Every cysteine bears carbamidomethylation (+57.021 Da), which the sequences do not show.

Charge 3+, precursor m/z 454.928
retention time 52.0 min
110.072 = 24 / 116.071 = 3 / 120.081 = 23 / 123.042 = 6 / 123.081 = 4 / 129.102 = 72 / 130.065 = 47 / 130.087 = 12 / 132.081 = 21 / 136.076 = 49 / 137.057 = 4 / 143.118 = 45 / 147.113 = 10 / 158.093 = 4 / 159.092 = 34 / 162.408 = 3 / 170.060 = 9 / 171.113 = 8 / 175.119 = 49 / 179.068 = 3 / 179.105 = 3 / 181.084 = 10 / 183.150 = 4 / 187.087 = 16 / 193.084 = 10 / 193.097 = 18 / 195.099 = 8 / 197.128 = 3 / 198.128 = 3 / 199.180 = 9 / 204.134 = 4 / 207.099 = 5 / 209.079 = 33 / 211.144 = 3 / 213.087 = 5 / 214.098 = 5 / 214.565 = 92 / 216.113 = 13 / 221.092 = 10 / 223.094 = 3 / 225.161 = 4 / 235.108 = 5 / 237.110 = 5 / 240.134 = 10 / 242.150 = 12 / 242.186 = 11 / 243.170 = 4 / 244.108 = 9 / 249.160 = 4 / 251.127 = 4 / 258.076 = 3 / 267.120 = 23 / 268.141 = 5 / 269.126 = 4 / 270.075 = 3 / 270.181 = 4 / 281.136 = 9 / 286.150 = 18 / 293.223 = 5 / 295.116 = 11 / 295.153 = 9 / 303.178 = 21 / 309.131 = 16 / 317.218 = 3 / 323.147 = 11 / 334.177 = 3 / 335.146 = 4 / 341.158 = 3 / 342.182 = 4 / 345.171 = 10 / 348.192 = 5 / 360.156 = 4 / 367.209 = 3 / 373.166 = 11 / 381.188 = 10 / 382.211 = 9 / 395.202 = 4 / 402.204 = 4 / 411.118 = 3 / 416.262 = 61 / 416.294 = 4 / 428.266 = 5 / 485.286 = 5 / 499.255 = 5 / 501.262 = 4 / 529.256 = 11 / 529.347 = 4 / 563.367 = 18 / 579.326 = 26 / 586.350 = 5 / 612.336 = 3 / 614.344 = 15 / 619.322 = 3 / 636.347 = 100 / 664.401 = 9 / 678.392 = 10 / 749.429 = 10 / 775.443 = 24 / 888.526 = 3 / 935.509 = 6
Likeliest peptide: LKWWIGYLQR
Reliability: 99%
Other candidates: none
PTMs: none | Molecular formula: C68H99N17O13 | Bond coverage: 8 of 9 | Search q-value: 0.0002 | Neutral mass: 1361.762 Da | Stretches of unproven order: L1-K2
Identified fragments:
175.12	y1
303.18	y2
416.26	y3
579.33	y4
636.35	y5
749.43	y6
935.51	y7
242.19	b2
428.27	b3
614.34	b4
158.09	y1-17
286.15	y2-17
619.32	y5-17
225.16	b2-17
586.35	a4
334.18	internal-IGY
501.26	internal-KWW
136.08	imm(Y)
159.09	imm(W)

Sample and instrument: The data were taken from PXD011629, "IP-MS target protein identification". Conditions of this sample: material: SDS-PAGE gel band of immunoprecipitate; treatment: immunoprecipitation with monoclonal antibody; extract: antibody pull-down, in-gel digest. Peptides were generated by digestion with trypsin. Fragmentation was done with HCD.